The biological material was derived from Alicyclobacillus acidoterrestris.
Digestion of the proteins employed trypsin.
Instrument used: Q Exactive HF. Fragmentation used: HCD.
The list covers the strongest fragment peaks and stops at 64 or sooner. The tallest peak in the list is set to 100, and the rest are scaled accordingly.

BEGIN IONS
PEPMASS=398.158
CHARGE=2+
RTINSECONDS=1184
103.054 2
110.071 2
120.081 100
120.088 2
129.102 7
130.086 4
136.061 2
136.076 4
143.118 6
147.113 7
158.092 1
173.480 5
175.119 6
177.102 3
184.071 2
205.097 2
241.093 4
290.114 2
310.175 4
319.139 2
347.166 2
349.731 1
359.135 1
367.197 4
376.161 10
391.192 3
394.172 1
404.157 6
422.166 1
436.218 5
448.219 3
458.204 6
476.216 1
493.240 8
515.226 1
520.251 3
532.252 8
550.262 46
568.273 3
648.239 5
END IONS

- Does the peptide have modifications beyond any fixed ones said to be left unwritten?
  Yes, the peptide has phosphorylation on S4.

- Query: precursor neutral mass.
  794.301 Da, obtained as 2 × (m/z − 1.00728).

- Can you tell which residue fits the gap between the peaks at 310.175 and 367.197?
  The spacing comes out at 57.022. That corresponds to glycine (G), residue mass 57.021.

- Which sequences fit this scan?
  FGGS[+79.9663]GYK, very strong, 99%

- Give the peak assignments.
  120.081 immonium F
550.262 y6-H3PO4
493.240 y5-H3PO4
129.102 y1-H2O
147.113 y1
436.218 y4-H3PO4
648.239 y6
130.086 y1-NH3
136.076 immonium Y
367.197 y3
310.175 y2
177.102 a2
205.097 b2

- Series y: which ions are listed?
  y1, y2, y3 and y6.